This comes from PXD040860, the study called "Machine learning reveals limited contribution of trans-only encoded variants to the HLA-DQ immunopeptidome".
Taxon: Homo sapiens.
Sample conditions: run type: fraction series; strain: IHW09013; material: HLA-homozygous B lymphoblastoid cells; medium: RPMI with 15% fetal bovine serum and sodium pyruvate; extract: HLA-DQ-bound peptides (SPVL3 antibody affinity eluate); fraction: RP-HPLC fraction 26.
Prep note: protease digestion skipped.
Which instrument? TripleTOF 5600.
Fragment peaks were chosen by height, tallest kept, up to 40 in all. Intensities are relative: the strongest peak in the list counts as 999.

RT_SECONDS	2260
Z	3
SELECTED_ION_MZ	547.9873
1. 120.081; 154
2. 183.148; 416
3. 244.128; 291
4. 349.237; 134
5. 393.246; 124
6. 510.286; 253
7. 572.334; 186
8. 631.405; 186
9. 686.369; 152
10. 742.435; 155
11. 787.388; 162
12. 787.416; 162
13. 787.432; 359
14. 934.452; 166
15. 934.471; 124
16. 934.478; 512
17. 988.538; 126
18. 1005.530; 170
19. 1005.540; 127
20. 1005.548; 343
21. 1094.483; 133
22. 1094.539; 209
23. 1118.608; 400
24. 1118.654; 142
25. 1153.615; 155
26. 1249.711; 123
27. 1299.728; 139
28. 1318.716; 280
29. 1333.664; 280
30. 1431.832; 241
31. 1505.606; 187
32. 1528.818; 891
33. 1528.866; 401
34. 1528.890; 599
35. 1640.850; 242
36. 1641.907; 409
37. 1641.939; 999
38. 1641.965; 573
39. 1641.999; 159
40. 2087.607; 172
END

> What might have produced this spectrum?
IPLSIIAFTNHRIF
Assignment confidence: 0.99

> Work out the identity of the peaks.
572.334 y4 | 686.369 y5 | 787.416 y6 | 934.478 y7 | 1005.530 y8 | 1118.608 y9 | 1318.716 y11 | 1431.832 y12 | 1528.866 y13 | 510.286 y13^3+ | 393.246 b4-H2O | 183.148 a2 | 1641.939 prec | 120.081 immonium F